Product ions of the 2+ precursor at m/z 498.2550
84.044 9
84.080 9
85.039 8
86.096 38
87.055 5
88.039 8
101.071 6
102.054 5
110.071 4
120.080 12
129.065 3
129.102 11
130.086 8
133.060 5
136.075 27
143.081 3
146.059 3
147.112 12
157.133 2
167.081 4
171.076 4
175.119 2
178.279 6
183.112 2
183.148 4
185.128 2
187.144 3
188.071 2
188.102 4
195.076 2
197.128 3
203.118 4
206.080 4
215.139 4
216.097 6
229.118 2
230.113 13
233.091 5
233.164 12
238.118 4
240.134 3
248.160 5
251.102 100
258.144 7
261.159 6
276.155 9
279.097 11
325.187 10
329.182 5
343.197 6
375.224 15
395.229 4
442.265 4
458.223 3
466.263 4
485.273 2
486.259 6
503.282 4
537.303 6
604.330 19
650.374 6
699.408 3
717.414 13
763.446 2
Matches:
- DYLTQVEK, 0.99
Monoisotopic mass: 994.4971 Da | Precursor error: -1.7 ppm | Matched intensity: 71% | Bond coverage: 6 of 7 | Protein: Calcyclin-binding protein (CACYBP, Q9HB71) | Position in protein: 164-171 | Precursor neutral mass: 994.495 Da | Termini: one end was not made by the enzyme | Stretches of unproven order: D1-Y2
Assignments:
m/z 147.112: y1
m/z 276.155: y2
m/z 375.224: y3
m/z 503.282: y4
m/z 604.330: y5
m/z 717.414: y6
m/z 279.097: b2
m/z 129.102: y1-H2O
m/z 130.086: y1-NH3
m/z 258.144: y2-H2O
m/z 485.273: y4-H2O
m/z 486.259: y4-NH3
m/z 699.408: y6-H2O
m/z 88.039: a1
m/z 251.102: a2
m/z 187.144: internal-LT-CO
m/z 197.128: internal-LT-H2O
m/z 215.139: internal-LT
m/z 229.118: internal-VE
m/z 230.113: internal-TQ
m/z 325.187: internal-LTQ-H2O
m/z 329.182: internal-TQV
m/z 343.197: internal-LTQ
m/z 442.265: internal-LTQV
m/z 458.223: internal-TQVE
m/z 84.044: imm E-H2O
m/z 84.080: imm K-NH3
m/z 86.096: imm L/I
m/z 101.071: imm Q
m/z 102.054: imm E
m/z 136.075: imm Y

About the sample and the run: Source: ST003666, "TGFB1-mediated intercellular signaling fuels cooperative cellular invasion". Sampled organism(s): Homo sapiens. The study asks how leader and follower cell subpopulations, isolated from a collectively invading cancer cell population by image-guided selection (SaGA), communicate during cooperative invasion. Conditioned media from the two subpopulations were compared by label-free proteomics to define differences in their secreted proteins. Conditions of this sample: material: conditioned medium; strain: leader subpopulation. Peptides were generated by digestion with trypsin. Fragmentation: HCD; instrument: Thermo Orbitrap Fusion Lumos Tribrid.